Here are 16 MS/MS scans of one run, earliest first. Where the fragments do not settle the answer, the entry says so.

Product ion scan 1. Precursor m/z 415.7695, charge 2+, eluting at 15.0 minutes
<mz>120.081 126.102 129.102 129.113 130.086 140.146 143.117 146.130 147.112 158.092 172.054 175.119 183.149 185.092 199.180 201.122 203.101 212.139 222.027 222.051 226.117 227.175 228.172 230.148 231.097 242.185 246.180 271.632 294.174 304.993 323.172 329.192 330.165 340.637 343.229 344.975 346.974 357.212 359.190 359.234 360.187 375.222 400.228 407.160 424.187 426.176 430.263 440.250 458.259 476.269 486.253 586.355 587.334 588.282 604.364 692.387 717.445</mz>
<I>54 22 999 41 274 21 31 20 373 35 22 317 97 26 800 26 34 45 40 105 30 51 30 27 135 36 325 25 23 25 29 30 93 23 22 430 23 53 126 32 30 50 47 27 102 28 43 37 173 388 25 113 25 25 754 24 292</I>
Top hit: IIKTEVK
Estimated confidence: 99%
Also possible: none
Monoisotopic mass: 829.5273 Da | Matched intensity: 73%
Peak annotations: y(1) = 147.112; y(2) = 246.180; y(3) = 375.222; y(4) = 476.269; y(5) = 604.364; y(6) = 717.445; b(2) = 227.175; y(1)-H2O = 129.102; y(1)-NH3 = 130.086; y(2)-H2O = 228.172; y(3)-H2O = 357.212; y(4)-H2O = 458.259; y(5)-H2O = 586.355; y(5)-NH3 = 587.334; y(5)-NH3++ = 294.174; a(2) = 199.180; internal TE-CO = 203.101; internal KT-H2O = 212.139; internal KT = 230.148; internal TE = 231.097; internal IK = 242.185; internal TEV = 330.165; internal KTE = 359.190

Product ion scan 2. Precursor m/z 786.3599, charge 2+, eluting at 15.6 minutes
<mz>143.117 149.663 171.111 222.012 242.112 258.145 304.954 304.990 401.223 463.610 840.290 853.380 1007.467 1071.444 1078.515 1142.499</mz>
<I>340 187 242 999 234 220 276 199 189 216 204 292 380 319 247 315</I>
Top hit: AVSTAAAM(+15.99)SSSSSSSPK
Estimated confidence: 90%
Also possible: none
Monoisotopic mass: 1570.7145 Da | Matched intensity: 36% | Taxon: Mus musculus
Peak annotations: y(9) = 853.380; y(11) = 1071.444; y(12) = 1142.499; b(2) = 171.111; b(3) = 258.145; a(2) = 143.117

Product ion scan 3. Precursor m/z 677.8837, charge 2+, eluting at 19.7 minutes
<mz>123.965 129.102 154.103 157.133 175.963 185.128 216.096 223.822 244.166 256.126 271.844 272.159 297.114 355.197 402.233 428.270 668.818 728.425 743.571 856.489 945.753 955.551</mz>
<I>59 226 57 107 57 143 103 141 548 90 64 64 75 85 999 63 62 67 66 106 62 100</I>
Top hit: LASQVQVQKEPK
Estimated confidence: 99%
Also possible: none
Monoisotopic mass: 1353.7616 Da | Matched intensity: 43% | Taxon: Mus musculus
Peak annotations: y(2) = 244.166; y(6) = 728.425; y(7) = 856.489; y(8) = 955.551; b(2) = 185.128; b(3) = 272.159; y(1)-H2O = 129.102; y(3)-H2O = 355.197; a(2) = 157.133

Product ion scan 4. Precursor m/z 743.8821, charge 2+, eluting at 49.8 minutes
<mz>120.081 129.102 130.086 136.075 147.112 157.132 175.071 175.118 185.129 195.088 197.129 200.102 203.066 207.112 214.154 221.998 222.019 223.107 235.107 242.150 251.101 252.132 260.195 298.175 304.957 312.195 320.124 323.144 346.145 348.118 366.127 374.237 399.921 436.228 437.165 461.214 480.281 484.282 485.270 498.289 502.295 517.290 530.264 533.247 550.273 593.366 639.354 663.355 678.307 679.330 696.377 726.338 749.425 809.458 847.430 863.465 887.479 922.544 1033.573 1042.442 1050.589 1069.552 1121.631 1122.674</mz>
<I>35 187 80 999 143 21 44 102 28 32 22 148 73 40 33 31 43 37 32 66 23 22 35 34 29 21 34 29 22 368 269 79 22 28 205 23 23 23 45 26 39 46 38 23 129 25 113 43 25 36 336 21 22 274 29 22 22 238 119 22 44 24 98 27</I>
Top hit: DSYAQLLGHQNLK
Estimated confidence: 99%
Also possible: none
Monoisotopic mass: 1485.7576 Da | Matched intensity: 81% | Taxon: Mus musculus
Peak annotations: y(1) = 147.112; y(2) = 260.195; y(3) = 374.237; y(4) = 502.295; y(5) = 639.354; y(6) = 696.377; y(7) = 809.458; y(8) = 922.544; y(9) = 1050.589; y(10) = 1121.631; b(2) = 203.066; b(3) = 366.127; b(4) = 437.165; b(6) = 678.307; y(1)-H2O = 129.102; y(1)-NH3 = 130.086; y(4)-H2O = 484.282; y(4)-NH3 = 485.270; y(9)-NH3 = 1033.573; y(9)-NH3++ = 517.290; b(3)-H2O = 348.118; a(2) = 175.071; internal GH = 195.088; internal AQ = 200.102; internal YA-CO = 207.112; internal QL-CO = 214.154; internal SY-CO = 223.107; internal YA = 235.107; internal QL = 242.150; internal SY = 251.101; internal GHQ = 323.144; internal LGHQ = 436.228; Imm-Y = 136.075

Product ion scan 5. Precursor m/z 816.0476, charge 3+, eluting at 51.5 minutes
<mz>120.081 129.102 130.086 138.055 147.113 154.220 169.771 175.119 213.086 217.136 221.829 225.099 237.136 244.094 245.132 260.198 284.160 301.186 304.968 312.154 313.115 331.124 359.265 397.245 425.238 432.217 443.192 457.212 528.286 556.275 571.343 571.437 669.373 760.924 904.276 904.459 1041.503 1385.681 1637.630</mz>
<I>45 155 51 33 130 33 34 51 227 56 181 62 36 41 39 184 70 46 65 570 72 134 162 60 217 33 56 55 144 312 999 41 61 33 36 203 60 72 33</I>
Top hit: DSQMYLSHVASSVHSQASVAGER
Estimated confidence: 90%
Also possible: none
Monoisotopic mass: 2445.1343 Da | Matched intensity: 13% | Taxon: Mus musculus
Peak annotations: y(1) = 175.119; y(4) = 432.217; y(9) = 904.459; y(10) = 1041.503; y(14) = 1385.681; b(3) = 331.124; b(3)-H2O = 313.115

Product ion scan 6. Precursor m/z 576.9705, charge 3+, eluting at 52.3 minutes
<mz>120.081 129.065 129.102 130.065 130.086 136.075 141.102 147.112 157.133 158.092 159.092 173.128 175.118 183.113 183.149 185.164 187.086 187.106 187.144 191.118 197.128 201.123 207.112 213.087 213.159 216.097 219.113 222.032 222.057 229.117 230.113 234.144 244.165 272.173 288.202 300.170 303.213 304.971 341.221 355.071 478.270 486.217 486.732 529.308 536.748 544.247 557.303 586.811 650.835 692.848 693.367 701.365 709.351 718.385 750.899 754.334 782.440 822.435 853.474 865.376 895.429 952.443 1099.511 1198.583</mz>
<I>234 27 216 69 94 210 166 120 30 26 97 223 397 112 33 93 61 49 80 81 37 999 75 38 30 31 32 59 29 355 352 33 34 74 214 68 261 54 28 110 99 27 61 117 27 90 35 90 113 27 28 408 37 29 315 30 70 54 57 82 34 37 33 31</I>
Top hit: DLVTQMINREPEKR
Estimated confidence: 99%
Also possible: none
Monoisotopic mass: 1727.8989 Da | Matched intensity: 49% | Taxon: Mus musculus
Peak annotations: y(1) = 175.118; y(2) = 303.213; y(4) = 529.308; y(9)++ = 586.811; y(10)++ = 650.835; y(11)++ = 701.365; y(12)++ = 750.899; b(2) = 229.117; y(1)-NH3 = 158.092; y(11)-NH3++ = 692.848; a(2) = 201.123; internal LV-CO = 185.164; internal LV = 213.159; internal TQ = 230.113

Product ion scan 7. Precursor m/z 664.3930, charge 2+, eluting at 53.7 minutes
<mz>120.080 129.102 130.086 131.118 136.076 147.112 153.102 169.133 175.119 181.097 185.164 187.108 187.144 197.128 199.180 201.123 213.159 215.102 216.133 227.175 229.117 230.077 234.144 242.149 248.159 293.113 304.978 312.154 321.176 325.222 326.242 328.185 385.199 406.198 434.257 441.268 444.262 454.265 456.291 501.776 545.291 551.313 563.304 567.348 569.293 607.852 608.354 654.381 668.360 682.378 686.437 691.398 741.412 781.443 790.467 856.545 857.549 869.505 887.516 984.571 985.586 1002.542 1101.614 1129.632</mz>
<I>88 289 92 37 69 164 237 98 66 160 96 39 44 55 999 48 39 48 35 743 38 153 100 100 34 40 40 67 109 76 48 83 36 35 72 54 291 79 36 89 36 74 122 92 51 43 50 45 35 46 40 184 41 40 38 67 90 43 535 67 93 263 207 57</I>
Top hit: LLVDPVKEISSK
Estimated confidence: 99%
Also possible: none
Monoisotopic mass: 1326.7759 Da | Matched intensity: 75%
Peak annotations: y(1) = 147.112; y(2) = 234.144; y(3) = 321.176; y(4) = 434.257; y(5) = 563.304; y(6) = 691.398; y(7) = 790.467; y(8) = 887.516; y(8)++ = 444.262; y(9) = 1002.542; y(9)++ = 501.776; y(10) = 1101.614; y(10)++ = 551.313; y(11)++ = 607.852; b(2) = 227.175; b(3) = 326.242; b(4) = 441.268; y(1)-H2O = 129.102; y(1)-NH3 = 130.086; y(2)-H2O = 216.133; y(5)-H2O = 545.291; y(8)-H2O = 869.505; a(2) = 199.180; internal PV-CO = 169.133; internal LV-CO = 185.164; internal VD-CO = 187.108; internal PV = 197.128; internal IS = 201.123; internal LV = 213.159; internal VD = 215.102; internal VDP = 312.154; internal PVK = 325.222; internal LVD = 328.185; internal PVKE = 454.265; internal PVKEI = 567.348; internal PVKEIS = 654.381; y(11)++ isotope = 608.354

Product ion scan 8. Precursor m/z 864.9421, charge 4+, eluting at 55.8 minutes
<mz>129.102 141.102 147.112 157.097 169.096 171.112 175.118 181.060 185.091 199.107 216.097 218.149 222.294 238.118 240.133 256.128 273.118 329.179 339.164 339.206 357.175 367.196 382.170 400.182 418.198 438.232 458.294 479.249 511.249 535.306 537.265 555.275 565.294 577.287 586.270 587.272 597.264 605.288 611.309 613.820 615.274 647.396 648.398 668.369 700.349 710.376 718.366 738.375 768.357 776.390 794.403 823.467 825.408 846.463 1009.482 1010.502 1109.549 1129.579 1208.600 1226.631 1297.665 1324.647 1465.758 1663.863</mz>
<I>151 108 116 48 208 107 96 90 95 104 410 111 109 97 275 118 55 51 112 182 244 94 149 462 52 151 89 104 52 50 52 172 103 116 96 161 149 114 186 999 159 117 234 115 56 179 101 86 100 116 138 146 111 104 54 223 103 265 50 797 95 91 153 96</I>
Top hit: SQPSSQPLQSGQVLPSATPTPAAPPTSQQELQAK
Estimated confidence: 90%
Also possible: none
Monoisotopic mass: 3455.7532 Da | Matched intensity: 68% | Taxon: Mus musculus
Peak annotations: y(1) = 147.112; y(2) = 218.149; y(10) = 1129.579; y(10)++ = 565.294; y(11) = 1226.631; y(11)++ = 613.820; y(12) = 1297.665; y(14) = 1465.758; y(16) = 1663.863; b(2) = 216.097; b(4) = 400.182; b(6) = 615.274; b(8) = 825.408; b(13) = 1324.647; y(1)-H2O = 129.102; y(3)-NH3 = 329.179; b(4)-H2O = 382.170; b(6)-H2O = 597.264; a(6) = 587.272; internal PA-CO = 141.102; internal PS-CO = 157.097; internal PA = 169.096; internal TP-CO = 171.112; internal PS = 185.091; internal TP = 199.107; internal PSA-H2O = 238.118; internal PAA = 240.133; internal PSA = 256.128; internal QSG = 273.118; internal PSAT = 357.175; internal PTPA = 367.196; internal PTPAA = 438.232; internal PPTSQ = 511.249; internal PSATPT = 555.275; internal PLQSGQ = 611.309

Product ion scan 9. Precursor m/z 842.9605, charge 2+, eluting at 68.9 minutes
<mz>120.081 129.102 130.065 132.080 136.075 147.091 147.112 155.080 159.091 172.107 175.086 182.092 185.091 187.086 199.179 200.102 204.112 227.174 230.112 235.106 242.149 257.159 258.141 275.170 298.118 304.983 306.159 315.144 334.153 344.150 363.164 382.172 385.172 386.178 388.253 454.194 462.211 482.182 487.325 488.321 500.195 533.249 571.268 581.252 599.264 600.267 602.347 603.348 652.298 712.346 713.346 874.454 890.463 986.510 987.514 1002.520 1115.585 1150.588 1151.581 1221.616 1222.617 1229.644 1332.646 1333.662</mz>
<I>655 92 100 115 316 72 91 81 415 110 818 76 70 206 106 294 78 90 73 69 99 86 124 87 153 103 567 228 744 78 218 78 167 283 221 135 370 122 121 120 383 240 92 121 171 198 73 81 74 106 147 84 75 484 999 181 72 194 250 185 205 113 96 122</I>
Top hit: ILTQNIQEIQDTIR
Estimated confidence: 90%
Also possible: none
Monoisotopic mass: 1683.9155 Da | Matched intensity: 5%
Peak annotations: y(7) = 874.454; y(8) = 1002.520; y(9) = 1115.585; y(10) = 1229.644; b(2) = 227.174; a(2) = 199.179

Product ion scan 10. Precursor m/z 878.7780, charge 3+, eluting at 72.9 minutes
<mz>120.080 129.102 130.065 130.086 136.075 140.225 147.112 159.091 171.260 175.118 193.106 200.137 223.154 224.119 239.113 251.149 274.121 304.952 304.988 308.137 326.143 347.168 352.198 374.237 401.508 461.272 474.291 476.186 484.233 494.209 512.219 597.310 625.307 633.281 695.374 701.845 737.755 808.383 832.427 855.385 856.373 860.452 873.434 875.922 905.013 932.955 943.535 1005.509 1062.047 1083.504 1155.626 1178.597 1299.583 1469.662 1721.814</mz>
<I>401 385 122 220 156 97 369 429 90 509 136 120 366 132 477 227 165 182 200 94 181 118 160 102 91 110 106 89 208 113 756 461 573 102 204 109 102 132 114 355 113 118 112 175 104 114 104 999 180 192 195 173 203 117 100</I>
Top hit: WSTHIPLDEERDPLLHSFSNLK
Estimated confidence: 90%
Also possible: none
Monoisotopic mass: 2633.3238 Da | Matched intensity: 61% | Taxon: Mus musculus
Peak annotations: y(1) = 147.112; y(3) = 374.237; y(4) = 461.272; y(6) = 695.374; y(7) = 832.427; y(10) = 1155.626; y(17)++ = 1005.509; y(18)++ = 1062.047; b(2) = 274.121; b(4) = 512.219; b(5) = 625.307; y(1)-H2O = 129.102; y(1)-NH3 = 130.086; b(4)-H2O = 494.209; a(3) = 347.168; a(5) = 597.310; internal HI-CO = 223.154; internal TH = 239.113; internal HI = 251.149; internal STH = 326.143; internal THI = 352.198; Imm-F = 120.080; Imm-W = 159.091

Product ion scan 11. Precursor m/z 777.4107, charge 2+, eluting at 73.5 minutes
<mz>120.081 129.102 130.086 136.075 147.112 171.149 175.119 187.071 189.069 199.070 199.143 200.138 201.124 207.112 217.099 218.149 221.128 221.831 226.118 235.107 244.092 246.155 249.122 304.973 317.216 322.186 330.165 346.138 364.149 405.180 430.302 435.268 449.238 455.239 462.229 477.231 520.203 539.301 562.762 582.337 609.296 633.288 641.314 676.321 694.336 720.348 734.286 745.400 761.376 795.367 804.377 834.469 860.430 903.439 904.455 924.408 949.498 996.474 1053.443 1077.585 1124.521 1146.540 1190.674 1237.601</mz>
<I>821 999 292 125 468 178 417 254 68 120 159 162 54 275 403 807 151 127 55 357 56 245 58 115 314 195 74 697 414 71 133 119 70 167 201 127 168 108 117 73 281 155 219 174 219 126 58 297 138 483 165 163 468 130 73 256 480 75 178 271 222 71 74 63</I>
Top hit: FSELKDFEQLVAK
Estimated confidence: 99%
Also possible: none
Monoisotopic mass: 1552.8137 Da | Matched intensity: 57% | Taxon: Mus musculus
Peak annotations: y(1) = 147.112; y(2) = 218.149; y(3) = 317.216; y(4) = 430.302; y(7) = 834.469; y(8) = 949.498; y(9) = 1077.585; y(9)++ = 539.301; y(10) = 1190.674; b(2) = 235.107; b(3) = 364.149; b(4) = 477.231; b(6) = 720.348; b(8) = 996.474; b(9) = 1124.521; b(9)++ = 562.762; b(10) = 1237.601; y(1)-H2O = 129.102; y(1)-NH3 = 130.086; y(2)-H2O = 200.138; y(2)-NH3 = 201.124; b(2)-H2O = 217.099; b(3)-H2O = 346.138; a(2) = 207.112; a(4) = 449.238; internal SEL = 330.165; internal DFEQ = 520.203; Imm-F = 120.081
Probably co-isolated: AFVHWYVGEGMEEGEFSEAR/3 at m/z 777.34, with y(1) = 175.119; y(2) = 246.155; b(4) = 455.239; y(4) = 462.229; y(5) = 609.296; b(5) = 641.314; b(6) = 804.377; y(8) = 924.408; y(9) = 1053.443

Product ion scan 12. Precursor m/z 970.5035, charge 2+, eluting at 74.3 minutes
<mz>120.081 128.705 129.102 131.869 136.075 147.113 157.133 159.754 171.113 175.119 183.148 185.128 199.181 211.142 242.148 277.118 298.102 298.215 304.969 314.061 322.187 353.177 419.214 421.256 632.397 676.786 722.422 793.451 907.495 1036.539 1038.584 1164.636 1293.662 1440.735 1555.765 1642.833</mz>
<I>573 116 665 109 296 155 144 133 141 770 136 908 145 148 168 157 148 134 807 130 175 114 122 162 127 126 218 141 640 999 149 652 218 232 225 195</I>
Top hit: LALSDFEKENATTVVFR
Estimated confidence: 99%
Also possible: none
Monoisotopic mass: 1939.0051 Da | Matched intensity: 62% | Taxon: Mus musculus
Peak annotations: y(1) = 175.119; y(2) = 322.187; y(3) = 421.256; y(6) = 722.422; y(7) = 793.451; y(8) = 907.495; y(9) = 1036.539; y(10) = 1164.636; y(11) = 1293.662; y(12) = 1440.735; y(13) = 1555.765; y(14) = 1642.833; b(2) = 185.128; b(3) = 298.215; a(2) = 157.133; internal FE = 277.118; Imm-F = 120.081

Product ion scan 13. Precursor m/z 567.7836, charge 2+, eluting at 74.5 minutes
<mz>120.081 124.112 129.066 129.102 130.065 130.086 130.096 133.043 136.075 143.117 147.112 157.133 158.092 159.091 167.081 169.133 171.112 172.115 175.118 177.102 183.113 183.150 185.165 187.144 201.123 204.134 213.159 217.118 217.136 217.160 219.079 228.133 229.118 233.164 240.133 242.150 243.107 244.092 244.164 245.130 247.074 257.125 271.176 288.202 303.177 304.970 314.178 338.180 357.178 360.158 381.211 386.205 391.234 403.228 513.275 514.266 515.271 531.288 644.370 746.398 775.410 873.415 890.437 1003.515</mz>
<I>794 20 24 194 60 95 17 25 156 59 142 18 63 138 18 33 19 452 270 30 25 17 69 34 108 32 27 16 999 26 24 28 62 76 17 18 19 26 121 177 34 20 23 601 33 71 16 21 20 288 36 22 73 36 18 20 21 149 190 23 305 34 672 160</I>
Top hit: MLDMLQDLR
Estimated confidence: 99%
Also possible: none
Monoisotopic mass: 1133.5573 Da | Matched intensity: 58%
Peak annotations: y(1) = 175.118; y(2) = 288.202; y(3) = 403.228; y(4) = 531.288; y(5) = 644.370; y(6) = 775.410; y(7) = 890.437; y(8) = 1003.515; b(2) = 245.130; b(3) = 360.158; y(1)-NH3 = 158.092; y(2)-NH3 = 271.176; y(3)-NH3 = 386.205; y(4)-H2O = 513.275; y(5)-NH3++ = 314.178; y(7)-NH3 = 873.415; a(2) = 217.136; internal LD-CO = 201.123; internal DM-CO = 219.079; internal LD = 229.118; internal LQ = 242.150; internal QD = 244.092; internal DM = 247.074; internal LQD = 357.178

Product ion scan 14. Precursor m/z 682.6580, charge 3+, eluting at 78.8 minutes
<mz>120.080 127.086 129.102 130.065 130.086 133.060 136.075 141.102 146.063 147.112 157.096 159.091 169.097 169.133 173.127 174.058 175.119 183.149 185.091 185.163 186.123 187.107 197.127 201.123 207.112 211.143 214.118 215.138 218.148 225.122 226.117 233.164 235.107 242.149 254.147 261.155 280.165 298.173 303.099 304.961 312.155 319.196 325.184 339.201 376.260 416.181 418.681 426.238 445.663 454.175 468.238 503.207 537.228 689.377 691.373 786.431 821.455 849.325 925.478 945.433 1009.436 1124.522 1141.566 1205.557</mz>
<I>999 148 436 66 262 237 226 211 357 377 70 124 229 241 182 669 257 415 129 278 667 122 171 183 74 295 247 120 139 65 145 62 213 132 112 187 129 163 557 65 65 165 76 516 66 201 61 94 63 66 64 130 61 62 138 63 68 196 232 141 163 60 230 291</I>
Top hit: (+42.01)-MELSPLQPVNENM(+15.99)LMNK
Estimated confidence: 65%
Also possible: (+42.01)-MELSPLQPVNENMLM(+15.99)NK (25%)
The fragments leave the site open.
Taxon: Mus musculus
Peak annotations (top candidate): y(1) = 147.112; y(2) = 261.155; y(8) = 1009.436; y(10) = 1205.557; b(1) = 174.058; b(2) = 303.099; b(3) = 416.181; y(1)-H2O = 129.102; y(1)-NH3 = 130.086; y(8)-CH4SO = 945.433; y(10)-CH4SO = 1141.566; a(1) = 146.063; internal LSP-H2O = 280.165; internal LSP = 298.173; internal QPV = 325.184; internal PLQ = 339.201

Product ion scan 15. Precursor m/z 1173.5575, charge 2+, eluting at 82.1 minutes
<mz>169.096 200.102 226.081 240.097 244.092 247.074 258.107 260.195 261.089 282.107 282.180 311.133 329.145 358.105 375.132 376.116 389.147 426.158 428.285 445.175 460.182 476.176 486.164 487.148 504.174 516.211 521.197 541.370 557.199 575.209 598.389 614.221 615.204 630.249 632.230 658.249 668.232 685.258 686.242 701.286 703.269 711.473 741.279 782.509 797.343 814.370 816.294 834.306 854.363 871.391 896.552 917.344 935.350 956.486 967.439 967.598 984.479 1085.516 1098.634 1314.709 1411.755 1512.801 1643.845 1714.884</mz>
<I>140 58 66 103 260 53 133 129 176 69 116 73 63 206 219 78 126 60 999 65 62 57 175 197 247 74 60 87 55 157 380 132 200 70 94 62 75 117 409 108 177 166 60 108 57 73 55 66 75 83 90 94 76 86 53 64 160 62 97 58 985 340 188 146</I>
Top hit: QDMEQAMTPSEMANALGLPALK
Estimated confidence: 99%
Also possible: none
Monoisotopic mass: 2345.1065 Da | Matched intensity: 86% | Taxon: Mus musculus
Peak annotations: y(2) = 260.195; y(4) = 428.285; y(5) = 541.370; y(6) = 598.389; y(7) = 711.473; y(8) = 782.509; y(9) = 896.552; y(10) = 967.598; y(11) = 1098.634; y(13) = 1314.709; y(14) = 1411.755; y(15) = 1512.801; y(16) = 1643.845; y(17) = 1714.884; b(2) = 244.092; b(3) = 375.132; b(4) = 504.174; b(5) = 632.230; b(6) = 703.269; b(7) = 834.306; b(8) = 935.350; b(2)-H2O = 226.081; b(3)-NH3 = 358.105; b(4)-H2O = 486.164; b(4)-NH3 = 487.148; b(5)-H2O = 614.221; b(5)-NH3 = 615.204; b(6)-H2O = 685.258; b(6)-NH3 = 686.242; b(7)-H2O = 816.294; b(8)-H2O = 917.344; a(4) = 476.176; internal PA = 169.096; internal QA = 200.102; internal EQ-H2O = 240.097; internal DM = 247.074; internal EQ = 258.107; internal ME = 261.089; internal LPA = 282.180; internal EQA-H2O = 311.133; internal EQA = 329.145; internal DME = 376.116; internal MEQ = 389.147; internal PSEM = 445.175; internal MEQA = 460.182; internal PSEMA = 516.211; internal PSEMAN = 630.249

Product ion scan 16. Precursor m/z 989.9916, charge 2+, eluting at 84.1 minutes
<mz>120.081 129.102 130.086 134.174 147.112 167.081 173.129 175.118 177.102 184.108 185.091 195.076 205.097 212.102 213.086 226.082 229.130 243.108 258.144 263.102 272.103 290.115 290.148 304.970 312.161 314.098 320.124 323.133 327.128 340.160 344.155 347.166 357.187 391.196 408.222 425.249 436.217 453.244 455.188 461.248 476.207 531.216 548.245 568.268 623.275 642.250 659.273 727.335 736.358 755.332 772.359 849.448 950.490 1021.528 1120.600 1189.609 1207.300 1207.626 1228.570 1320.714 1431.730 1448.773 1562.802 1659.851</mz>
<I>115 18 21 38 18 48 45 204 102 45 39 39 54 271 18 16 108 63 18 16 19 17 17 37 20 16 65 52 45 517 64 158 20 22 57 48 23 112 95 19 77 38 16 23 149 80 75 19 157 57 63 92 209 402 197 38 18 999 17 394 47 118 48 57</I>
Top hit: GFDPNQISVATLLFEGDR
Estimated confidence: 99%
Also possible: none
Monoisotopic mass: 1977.9796 Da | Matched intensity: 86% | Taxon: Mus musculus
Peak annotations: y(1) = 175.118; y(2) = 290.148; y(3) = 347.166; y(4) = 476.207; y(5) = 623.275; y(6) = 736.358; y(7) = 849.448; y(8) = 950.490; y(9) = 1021.528; y(10) = 1120.600; y(11) = 1207.626; y(12) = 1320.714; y(13) = 1448.773; y(14) = 1562.802; y(15) = 1659.851; b(2) = 205.097; b(3) = 320.124; b(5) = 531.216; b(6) = 659.273; b(7) = 772.359; y(11)-H2O = 1189.609; y(13)-NH3 = 1431.730; b(6)-NH3 = 642.250; b(7)-NH3 = 755.332; a(2) = 177.102; internal PN-CO = 184.108; internal DP-CO = 185.091; internal PN = 212.102; internal DP = 213.086; internal NQ = 243.108; internal SVA = 258.144; internal FD = 263.102; internal DPN = 327.128; internal PNQ = 340.160; internal PNQI = 453.244; internal DPNQ = 455.188; Imm-F = 120.081

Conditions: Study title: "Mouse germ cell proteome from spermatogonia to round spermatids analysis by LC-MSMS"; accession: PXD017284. Origin (species): Mus musculus. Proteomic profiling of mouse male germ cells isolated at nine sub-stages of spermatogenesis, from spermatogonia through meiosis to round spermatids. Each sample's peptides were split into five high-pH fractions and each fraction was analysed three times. Sample details: material: male germ cells; fraction: fraction 3. Digestion: trypsin. These are HCD spectra acquired on Q Exactive HF.